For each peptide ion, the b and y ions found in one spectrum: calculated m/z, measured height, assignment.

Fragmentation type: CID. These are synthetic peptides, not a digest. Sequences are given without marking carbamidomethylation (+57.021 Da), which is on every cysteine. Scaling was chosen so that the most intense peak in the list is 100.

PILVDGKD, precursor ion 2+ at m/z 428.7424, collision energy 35
211.144: 40 b2+
262.140: 2 y2+
319.161: 32 y3+
324.228: 24 b3+
362.224: 4 b7++
380.216: 3 y7++
423.297: 5 b4+
434.188: 2 y4+
533.257: 25 y5+
538.324: 27 b5+
595.345: 2 b6+
646.341: 100 y6+
723.440: 6 b7+
759.425: 6 y7+

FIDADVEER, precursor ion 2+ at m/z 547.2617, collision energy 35
261.160: 21 b2+
304.162: 4 y2+
376.187: 10 b3+
433.204: 8 y3+
447.224: 5 b4+
473.727: 1 y8++
532.273: 7 y4+
562.251: 4 b5+
647.299: 15 y5+
661.319: 4 b6+
718.337: 13 y6+
790.362: 2 b7+
833.364: 100 y7+
946.448: 2 y8+

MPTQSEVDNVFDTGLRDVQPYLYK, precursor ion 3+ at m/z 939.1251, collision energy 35
310.176: 5 y2+
330.148: 3 b3+
423.260: 4 y3+
455.755: 1 y7++
458.207: 4 b4+
545.239: 3 b5+
586.324: 2 y4+
591.319: 2 y9++
647.861: 1 y10++
674.281: 3 b6+
676.372: 6 y11++
683.376: 18 y5+
726.896: 52 y12++
773.350: 5 b7+
784.409: 4 y13++
811.435: 4 y6+
857.944: 81 y14++
888.377: 13 b8+
895.923: 81 b16++
907.478: 18 y15++
910.503: 14 y7+
953.436: 5 b17++
964.499: 39 y16++
1002.420: 5 b9+
1002.970: 7 b18++
1022.013: 46 y17++
1025.530: 6 y8+
1067.000: 5 b19++
1071.547: 50 y18++
1101.488: 5 b10+
1115.526: 7 b20++
1136.068: 31 y19++
1179.584: 100 y20++
1197.057: 5 b21++
1243.614: 5 y21++
1248.557: 3 b11+
1253.600: 7 b22++
1294.715: 45 y10+
1335.131: 4 b23++
1342.664: 12 y23++
1351.737: 3 y11+
1363.583: 7 b12+
1452.785: 5 y12+
1464.631: 1 b13+
1714.880: 1 y14+

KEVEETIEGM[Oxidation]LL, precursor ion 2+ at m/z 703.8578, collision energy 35
245.186: 12 y2+
258.145: 2 b2+
357.213: 10 b3+
392.221: 3 y3+
449.243: 13 y4+
486.256: 12 b4+
508.251: 3 b9++
578.285: 41 y5+
581.768: 32 b10++
615.298: 40 b5+
638.310: 100 b11++
691.370: 14 y6+
716.346: 10 b6+
792.417: 26 y7+
829.430: 63 b7+
921.460: 10 y8+
958.473: 50 b8+
1015.494: 8 b9+
1050.502: 12 y9+
1149.571: 3 y10+
1162.530: 40 b10+
1275.614: 3 b11+

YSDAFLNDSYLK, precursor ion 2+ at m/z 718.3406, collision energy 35
251.103: 7 b2+
260.197: 3 y2+
366.130: 20 b3+
423.260: 6 y3+
437.167: 16 b4+
500.261: 2 y8++
510.292: 13 y4+
584.235: 23 b5+
593.293: 3 y10++
625.319: 15 y5+
636.809: 1 y11++
697.319: 18 b6+
739.362: 65 y6+
811.362: 4 b7+
852.446: 100 y7+
926.389: 5 b8+
999.515: 72 y8+
1013.421: 2 b9+
1070.552: 17 y9+
1176.484: 2 b10+
1185.579: 28 y10+
1272.611: 8 y11+
1289.568: 6 b11+

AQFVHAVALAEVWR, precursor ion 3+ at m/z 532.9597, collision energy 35
175.119: 5 y1+
200.103: 6 b2+
295.158: 3 y4++
327.672: 2 b6++
330.677: 15 y5++
347.171: 2 b3+
361.198: 40 y2+
377.206: 14 b7++
387.219: 28 y6++
412.724: 32 b8++
422.737: 16 y7++
446.240: 6 b4+
460.267: 52 y3+
469.266: 77 b9++
472.272: 4 y8++
504.785: 100 b10++
507.790: 6 y9++
569.306: 60 b11++
576.320: 6 y10++
583.299: 3 b5+
589.309: 99 y4+
618.840: 34 b12++
625.854: 14 y11++
654.336: 4 b6+
660.346: 87 y5+
699.388: 49 y12++
711.880: 20 b13++
753.404: 13 b7+
763.417: 1 y13++
773.430: 18 y6+
824.441: 36 b8+
844.468: 19 y7+
937.525: 18 b9+
1008.562: 5 b10+
1137.605: 2 b11+

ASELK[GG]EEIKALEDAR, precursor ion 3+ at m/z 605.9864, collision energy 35
175.119: 1 y1+
246.156: 85 y2+
288.119: 7 b3+
361.183: 9 y3+
401.203: 16 b4+
458.267: 29 y8++
490.226: 43 y4+
522.788: 8 y9++
571.806: 9 b9++
587.309: 47 y10++
643.341: 14 b5+
663.867: 48 b11++
674.347: 28 y6+
708.378: 56 y11++
728.388: 8 b12++
764.920: 48 y12++
772.384: 8 b6+
785.902: 100 b13++
802.442: 3 y7+
821.420: 3 b14++
829.441: 49 y13++
872.957: 8 y14++
901.426: 10 b7+
1014.510: 17 b8+
1142.605: 1 b9+
1213.642: 2 b10+

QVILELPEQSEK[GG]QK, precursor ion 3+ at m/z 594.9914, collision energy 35
228.134: 3 b2+
275.171: 2 y2+
323.680: 3 y4++
341.218: 2 b3+
367.196: 5 y5++
431.225: 6 y6++
454.302: 1 b4+
517.309: 10 y3+
544.273: 100 y8++
583.345: 51 b5+
600.815: 20 y9++
646.352: 8 y4+
665.336: 48 y10++
696.429: 5 b6+
721.878: 40 y11++
733.384: 20 y5+
754.901: 2 b12++
778.420: 61 y12++
818.931: 2 b13++
827.954: 5 y13++
861.442: 8 y6+
990.485: 3 y7+
1087.538: 5 y8+

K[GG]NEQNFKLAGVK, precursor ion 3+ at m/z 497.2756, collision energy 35
147.113: 6 y1+
243.619: 3 b3++
246.181: 2 y2+
303.203: 8 y3+
308.213: 5 y6++
357.188: 8 b2+
364.670: 2 b5++
374.240: 14 y4+
381.747: 14 y7++
438.204: 3 b6++
438.769: 11 y8++
486.231: 100 b3+
487.324: 42 y5+
502.798: 10 y9++
558.793: 27 b8++
567.319: 55 y10++
594.312: 9 b9++
614.289: 12 b4+
615.419: 35 y6+
622.823: 10 b10++
624.341: 96 y11++
672.357: 21 b11++
728.332: 7 b5+
762.487: 7 y7+
875.401: 7 b6+
876.530: 6 y8+
1003.496: 2 b7+
1004.589: 2 y9+

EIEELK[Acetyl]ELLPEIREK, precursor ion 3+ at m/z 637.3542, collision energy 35
243.134: 2 b2+
372.177: 2 b3+
386.222: 40 y6++
442.764: 23 y7++
499.306: 11 y8++
513.771: 7 b8++
545.341: 2 y4+
563.827: 29 y9++
648.880: 99 y10++
705.422: 47 y11++
769.943: 100 y12++
771.436: 19 y6+
834.464: 60 y13++

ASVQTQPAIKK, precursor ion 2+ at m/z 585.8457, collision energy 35
258.145: 10 b3+
275.208: 21 y2+
342.724: 7 y6++
386.203: 7 b4+
388.292: 6 y3+
393.248: 5 y7++
457.277: 34 y8++
459.329: 8 y4+
487.251: 14 b5+
506.811: 100 y9++
512.793: 11 b10++
550.327: 43 y10++
556.382: 80 y5+
615.310: 12 b6+
684.440: 23 y6+
712.362: 10 b7+
783.400: 9 b8+
785.488: 92 y7+
896.484: 25 b9+
913.547: 26 y8+
1012.615: 5 y9+
1024.579: 6 b10+

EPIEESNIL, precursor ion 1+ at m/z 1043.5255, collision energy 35
340.187: 2 b3+
469.229: 12 b4+
598.272: 8 b5+
685.304: 8 b6+
704.346: 8 y6+
799.347: 18 b7+
912.431: 100 b8+

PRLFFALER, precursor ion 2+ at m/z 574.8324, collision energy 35
175.119: 26 y1+
244.645: 7 y4++
254.161: 28 b2+
304.162: 4 y2+
366.713: 3 b6++
367.245: 5 b3+
417.246: 6 y3+
423.255: 2 b7++
487.777: 1 b8++
488.283: 20 y4+
514.314: 8 b4+
526.306: 21 y8++
635.351: 28 y5+
661.382: 12 b5+
732.419: 37 b6+
782.420: 46 y6+
845.503: 42 b7+
895.504: 97 y7+
974.546: 100 b8+

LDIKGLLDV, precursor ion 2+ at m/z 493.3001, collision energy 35
229.118: 24 b2+
233.113: 35 y2+
342.202: 8 b3+
346.197: 9 y3+
377.247: 6 b7++
379.245: 4 y7++
434.761: 100 b8++
436.758: 4 y8++
459.281: 2 y4+
470.297: 20 b4+
516.303: 7 y5+
527.319: 2 b5+
640.403: 20 b6+
644.398: 17 y6+
753.487: 55 b7+
757.482: 47 y7+
868.514: 37 b8+
872.509: 7 y8+